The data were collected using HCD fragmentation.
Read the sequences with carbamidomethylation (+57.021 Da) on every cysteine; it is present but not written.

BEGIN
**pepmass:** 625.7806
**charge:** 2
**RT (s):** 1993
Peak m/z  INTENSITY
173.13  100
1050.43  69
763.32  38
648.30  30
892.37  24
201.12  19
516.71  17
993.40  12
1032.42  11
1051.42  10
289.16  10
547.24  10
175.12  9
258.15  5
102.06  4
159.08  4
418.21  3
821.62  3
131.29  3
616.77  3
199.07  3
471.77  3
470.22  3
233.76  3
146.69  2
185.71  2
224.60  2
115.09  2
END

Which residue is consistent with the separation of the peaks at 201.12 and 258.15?
A residue mass of 57.02, that of glycine (G), matches the observed gap of 57.03.

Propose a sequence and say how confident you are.
SIGTEN(deam)TEENR 99%

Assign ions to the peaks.
173.13 -> a2, 1050.43 -> y9, 763.32 -> y6, 648.30 -> y5, 892.37 -> y7, 201.12 -> b2, 516.71 -> y9-H2O++, 993.40 -> y8, 1032.42 -> y9-H2O, 289.16 -> y2, 547.24 -> y4, 175.12 -> y1, 258.15 -> b3, 102.06 -> immonium E, 159.08 -> int. GT, 418.21 -> y3, 616.77 -> p-H2O++, 470.22 -> b5-H2O